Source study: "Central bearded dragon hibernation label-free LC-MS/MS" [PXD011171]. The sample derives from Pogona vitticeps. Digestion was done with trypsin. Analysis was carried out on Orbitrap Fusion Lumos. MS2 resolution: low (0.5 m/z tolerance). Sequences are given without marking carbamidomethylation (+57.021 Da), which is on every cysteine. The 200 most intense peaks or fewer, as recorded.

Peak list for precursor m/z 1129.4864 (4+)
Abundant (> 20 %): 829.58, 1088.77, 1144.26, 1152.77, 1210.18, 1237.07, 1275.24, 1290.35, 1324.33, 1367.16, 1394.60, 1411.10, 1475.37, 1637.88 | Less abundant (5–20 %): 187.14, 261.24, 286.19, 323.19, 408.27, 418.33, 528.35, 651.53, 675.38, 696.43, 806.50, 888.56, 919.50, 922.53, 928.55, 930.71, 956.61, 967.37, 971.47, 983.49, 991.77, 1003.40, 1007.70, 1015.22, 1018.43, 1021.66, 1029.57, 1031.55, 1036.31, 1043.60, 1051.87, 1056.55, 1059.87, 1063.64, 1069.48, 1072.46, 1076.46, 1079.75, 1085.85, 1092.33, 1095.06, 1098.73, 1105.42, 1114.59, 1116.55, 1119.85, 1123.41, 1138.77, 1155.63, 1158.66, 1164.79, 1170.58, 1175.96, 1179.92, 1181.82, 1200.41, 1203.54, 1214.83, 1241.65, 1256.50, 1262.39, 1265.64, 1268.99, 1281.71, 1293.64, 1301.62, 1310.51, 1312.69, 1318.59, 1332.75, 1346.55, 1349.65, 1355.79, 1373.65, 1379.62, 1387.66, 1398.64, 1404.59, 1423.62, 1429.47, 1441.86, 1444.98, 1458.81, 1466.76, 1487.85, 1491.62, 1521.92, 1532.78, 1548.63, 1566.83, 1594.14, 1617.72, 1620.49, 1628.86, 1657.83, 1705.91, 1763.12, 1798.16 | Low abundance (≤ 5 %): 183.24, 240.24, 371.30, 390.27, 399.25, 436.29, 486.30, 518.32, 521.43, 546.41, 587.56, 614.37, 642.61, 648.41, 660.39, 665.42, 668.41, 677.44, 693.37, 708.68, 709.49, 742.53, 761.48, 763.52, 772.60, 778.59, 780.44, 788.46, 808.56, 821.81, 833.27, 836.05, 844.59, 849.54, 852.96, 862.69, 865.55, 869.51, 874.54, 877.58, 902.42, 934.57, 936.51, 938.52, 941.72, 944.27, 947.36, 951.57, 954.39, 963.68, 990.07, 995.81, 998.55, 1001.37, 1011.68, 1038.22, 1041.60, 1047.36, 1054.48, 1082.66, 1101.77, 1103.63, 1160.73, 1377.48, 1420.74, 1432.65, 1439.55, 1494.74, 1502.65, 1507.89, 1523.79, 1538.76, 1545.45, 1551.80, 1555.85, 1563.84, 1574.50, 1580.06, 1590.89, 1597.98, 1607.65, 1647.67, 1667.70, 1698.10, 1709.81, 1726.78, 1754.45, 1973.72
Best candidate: EGVMEFLLANHPLDCPICDQGGECDLQDQSMMFGSDRSR [99%]
Formula: C185H288N54O66S6 | Theoretical neutral mass: 4513.9164 Da | Source protein: NADH-ubiquinone oxidoreductase 75 kDa subunit, mitochondrial (NDUFS1, A0ABM5EMY0) | Location: 115-153 | Observed mass: 4513.916 Da | Order not fixed by the main ion series: E1-G2, N10-H11, P12-L13, G21-E23, C24-D25, L26-D28, Q29-F33, G34-D36, R37-R39
Peak identities: y28^2 1637.88, y22^2 1290.35, y25^2 1475.37, y34^3 1324.33, y20^2 1152.77, y33^3 1275.24, y19^2 1088.77, y35^3 1367.16, y14^2 829.58, y21^2 1210.18, y11^2 651.53, y11 1301.62, y28^3 1092.33, y28-18^2 1628.86, y26^2 1532.78, y27^3 or y18^2 1059.87, y30^3 1175.96, y16^2 967.37, b11 1241.65, y24^3 930.71, y23^2 1346.55, y10-18 1155.63, y30^2 1763.12, b3 286.19, b5-18 528.35, y3 418.33, y14 1657.83, b14 1566.83, b2 187.14, b8 919.50, b15 1726.78, b6 693.37, y6 677.44